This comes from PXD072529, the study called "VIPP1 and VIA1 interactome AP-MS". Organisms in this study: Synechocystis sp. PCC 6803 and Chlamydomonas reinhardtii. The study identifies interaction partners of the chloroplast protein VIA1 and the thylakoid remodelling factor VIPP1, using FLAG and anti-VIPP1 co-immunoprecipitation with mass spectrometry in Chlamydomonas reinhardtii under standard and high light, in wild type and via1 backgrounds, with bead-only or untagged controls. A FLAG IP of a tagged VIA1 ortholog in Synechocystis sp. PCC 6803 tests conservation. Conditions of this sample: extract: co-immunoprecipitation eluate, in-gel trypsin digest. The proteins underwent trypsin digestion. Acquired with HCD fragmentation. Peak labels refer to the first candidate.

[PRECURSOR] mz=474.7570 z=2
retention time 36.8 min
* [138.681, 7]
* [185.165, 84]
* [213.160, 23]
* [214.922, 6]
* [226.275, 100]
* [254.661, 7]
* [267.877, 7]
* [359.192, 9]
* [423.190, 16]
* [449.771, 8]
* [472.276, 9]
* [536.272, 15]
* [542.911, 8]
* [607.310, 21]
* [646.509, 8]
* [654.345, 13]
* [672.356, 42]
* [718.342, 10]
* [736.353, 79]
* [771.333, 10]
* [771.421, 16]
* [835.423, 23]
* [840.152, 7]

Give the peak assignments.
423.19 y3; 536.27 y4; 607.31 y5; 736.35 y6; 835.42 y7; 213.16 b2; 359.19 y3-CH4SO; 472.28 y4-CH4SO; 672.36 y6-CH4SO; 718.34 y6-H2O; 771.42 y7-CH4SO; 185.17 a2

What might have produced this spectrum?
IVEALM[Oxidation]EK
Conf.: 99%